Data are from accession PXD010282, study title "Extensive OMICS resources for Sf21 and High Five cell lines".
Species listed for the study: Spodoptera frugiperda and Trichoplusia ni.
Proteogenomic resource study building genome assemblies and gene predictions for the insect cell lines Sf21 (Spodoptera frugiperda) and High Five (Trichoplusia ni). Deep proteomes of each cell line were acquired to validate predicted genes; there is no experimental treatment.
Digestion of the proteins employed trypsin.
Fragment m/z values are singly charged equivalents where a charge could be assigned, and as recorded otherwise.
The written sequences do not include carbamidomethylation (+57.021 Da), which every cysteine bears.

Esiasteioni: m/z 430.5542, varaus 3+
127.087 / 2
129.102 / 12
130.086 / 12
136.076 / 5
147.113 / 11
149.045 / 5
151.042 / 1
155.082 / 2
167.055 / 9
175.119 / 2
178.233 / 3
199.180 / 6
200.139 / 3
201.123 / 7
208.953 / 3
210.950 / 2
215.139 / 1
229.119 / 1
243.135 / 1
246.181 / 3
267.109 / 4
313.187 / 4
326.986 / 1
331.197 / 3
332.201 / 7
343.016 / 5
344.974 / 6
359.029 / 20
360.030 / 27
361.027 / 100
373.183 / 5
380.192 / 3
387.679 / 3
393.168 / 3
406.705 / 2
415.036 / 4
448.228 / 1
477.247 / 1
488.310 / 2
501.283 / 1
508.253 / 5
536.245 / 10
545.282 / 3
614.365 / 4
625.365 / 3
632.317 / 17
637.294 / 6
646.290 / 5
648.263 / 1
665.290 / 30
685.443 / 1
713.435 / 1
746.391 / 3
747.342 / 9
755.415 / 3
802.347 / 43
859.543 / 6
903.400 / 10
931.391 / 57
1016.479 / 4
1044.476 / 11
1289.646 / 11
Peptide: RESYEHELVK
Est. probability: 0.99
Mods: none; Calculated monoisotopic mass: 1288.6412 Da; Bond coverage: 7 of 9; From protein: Ribonuclease Oy (LOC113497283, A0A7E5VW61); Location: 22-31; Species: Trichoplusia ni; Neutral mass: 1288.641 Da
Annotated peaks:
m/z 129.102: y1-H2O
m/z 130.086: y1-NH3
m/z 136.076: immonium Y
m/z 147.113: y1
m/z 246.181: y2
m/z 313.187: y5++
m/z 373.183: b3
m/z 380.192: int HEL
m/z 393.168: b6-NH3++
m/z 488.310: y4
m/z 508.253: a4
m/z 536.245: b4
m/z 625.365: y5
m/z 637.294: a5
m/z 648.263: b5-NH3
m/z 665.290: b5
m/z 802.347: b6
m/z 903.400: a7
m/z 931.391: b7
m/z 1016.479: a8
m/z 1044.476: b8
m/z 1289.646: precursor